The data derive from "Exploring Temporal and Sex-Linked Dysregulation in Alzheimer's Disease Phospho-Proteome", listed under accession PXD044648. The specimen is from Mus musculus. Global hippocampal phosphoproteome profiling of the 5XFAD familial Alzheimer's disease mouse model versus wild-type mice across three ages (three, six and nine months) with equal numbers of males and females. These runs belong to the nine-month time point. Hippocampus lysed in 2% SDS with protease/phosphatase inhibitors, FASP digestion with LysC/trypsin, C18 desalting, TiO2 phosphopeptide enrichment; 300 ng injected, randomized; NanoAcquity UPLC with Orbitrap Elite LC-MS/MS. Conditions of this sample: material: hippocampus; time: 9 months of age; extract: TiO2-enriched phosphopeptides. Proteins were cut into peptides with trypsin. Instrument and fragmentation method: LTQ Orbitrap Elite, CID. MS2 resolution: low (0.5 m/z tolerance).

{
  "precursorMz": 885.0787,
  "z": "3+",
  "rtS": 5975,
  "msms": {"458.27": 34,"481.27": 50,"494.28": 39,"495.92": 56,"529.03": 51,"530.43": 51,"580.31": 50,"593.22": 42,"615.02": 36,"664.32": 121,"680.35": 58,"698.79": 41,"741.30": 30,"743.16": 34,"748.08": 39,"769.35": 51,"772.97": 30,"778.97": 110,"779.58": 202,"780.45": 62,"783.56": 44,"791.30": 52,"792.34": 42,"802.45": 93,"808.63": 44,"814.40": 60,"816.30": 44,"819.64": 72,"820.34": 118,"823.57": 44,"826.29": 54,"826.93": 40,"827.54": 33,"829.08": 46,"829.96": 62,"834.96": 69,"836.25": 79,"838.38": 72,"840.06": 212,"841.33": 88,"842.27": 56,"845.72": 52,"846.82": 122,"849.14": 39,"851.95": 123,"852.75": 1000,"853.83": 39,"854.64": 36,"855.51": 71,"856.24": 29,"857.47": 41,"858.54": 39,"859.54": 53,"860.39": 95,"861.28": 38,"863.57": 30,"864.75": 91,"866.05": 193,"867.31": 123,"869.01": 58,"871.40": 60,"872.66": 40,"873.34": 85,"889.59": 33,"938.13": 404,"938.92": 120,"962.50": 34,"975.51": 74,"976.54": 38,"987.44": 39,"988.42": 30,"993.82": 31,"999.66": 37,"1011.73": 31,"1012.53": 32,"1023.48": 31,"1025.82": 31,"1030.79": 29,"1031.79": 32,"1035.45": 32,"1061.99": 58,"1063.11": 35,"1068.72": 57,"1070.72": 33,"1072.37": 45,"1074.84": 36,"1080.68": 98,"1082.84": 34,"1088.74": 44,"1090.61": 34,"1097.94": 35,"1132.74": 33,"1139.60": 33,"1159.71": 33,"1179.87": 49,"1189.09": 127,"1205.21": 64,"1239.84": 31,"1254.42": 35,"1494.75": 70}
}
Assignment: SHLVNEVPVLAS(ph)PDLLS(ph)EVSEMK
How sure: 95%
Error: -0.6 ppm
Intensity explained: 37%
Bonds covered: 6 of 22
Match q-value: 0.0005
Protein's organism: Mus musculus
Order not fixed by the main ion series: S1-E6, P8-V9, S12-V19, S20-K23
Peak assignments:
- prec-H3PO4+++, 852.75
- y16++, 938.13
- y14++, 840.06
- b7+, 779.58
- y11++ or b12++, 664.32
- b19++, 1080.68
- b9+, 975.51
- y12+, 1494.75
- b22-H3PO4++, 1205.21
- b7+ iso1, 780.45
- b6+, 680.35
- b10+, 1088.74
- y4+, 494.28
- b9+ iso1, 976.54
- b12-H3PO4++, 615.02
- b21-H3PO4++, 1139.60
- y10-H3PO4+, 1132.74
- b11+, 1159.71
- b19-H3PO4++, 1031.79